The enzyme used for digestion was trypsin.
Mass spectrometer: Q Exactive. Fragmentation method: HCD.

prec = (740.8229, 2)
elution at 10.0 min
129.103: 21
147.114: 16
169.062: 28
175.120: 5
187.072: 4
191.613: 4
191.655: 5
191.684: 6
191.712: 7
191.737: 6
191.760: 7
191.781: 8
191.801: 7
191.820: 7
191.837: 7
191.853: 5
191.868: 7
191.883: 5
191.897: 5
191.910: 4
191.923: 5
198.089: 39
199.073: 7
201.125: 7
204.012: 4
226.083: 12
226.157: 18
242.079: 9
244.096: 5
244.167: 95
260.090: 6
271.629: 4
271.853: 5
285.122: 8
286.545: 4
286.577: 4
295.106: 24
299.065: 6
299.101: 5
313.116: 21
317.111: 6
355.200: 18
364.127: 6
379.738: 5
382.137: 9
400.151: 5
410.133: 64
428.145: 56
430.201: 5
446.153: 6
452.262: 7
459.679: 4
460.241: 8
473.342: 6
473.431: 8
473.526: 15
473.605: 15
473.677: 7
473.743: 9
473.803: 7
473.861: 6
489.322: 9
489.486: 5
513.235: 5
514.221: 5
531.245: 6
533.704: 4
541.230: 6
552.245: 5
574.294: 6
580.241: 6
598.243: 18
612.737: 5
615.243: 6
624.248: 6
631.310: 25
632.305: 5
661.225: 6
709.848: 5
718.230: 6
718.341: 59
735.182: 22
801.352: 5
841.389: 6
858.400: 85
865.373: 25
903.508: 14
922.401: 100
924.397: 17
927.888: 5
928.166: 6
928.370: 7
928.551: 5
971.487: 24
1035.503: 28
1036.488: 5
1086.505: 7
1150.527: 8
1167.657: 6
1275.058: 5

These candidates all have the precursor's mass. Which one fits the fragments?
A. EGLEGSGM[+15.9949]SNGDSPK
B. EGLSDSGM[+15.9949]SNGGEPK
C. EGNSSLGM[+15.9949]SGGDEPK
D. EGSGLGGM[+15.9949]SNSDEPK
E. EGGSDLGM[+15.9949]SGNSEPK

E, EGGSDLGM[+15.9949]SGNSEPK. Compare the matched b and y ions: 3 for A, 3 for B, 3 for C, 4 for D and 12 for E.

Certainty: near certain
Peak identities: y9 = 922.401, y2 = 244.167, y9-CH4SO = 858.400, y7 = 718.341, b5-H2O = 428.145, b2-H2O = 169.062, y10 = 1035.503, y8 = 865.373, y6 = 631.310, y10-CH4SO = 971.487, b4-H2O = 313.116, y1-H2O = 129.103, b7-H2O = 598.243, y2-H2O = 226.157, y3-H2O = 355.200, y1 = 147.114, b3-H2O = 226.083, internal-GSD-H2O = 242.079, y11 = 1150.527, y4 = 460.241, b6-H2O = 541.230, internal-GSD = 260.090, b5 = 446.153, internal-GGSD = 317.111, y5 = 574.294, b3 = 244.096, b2 = 187.072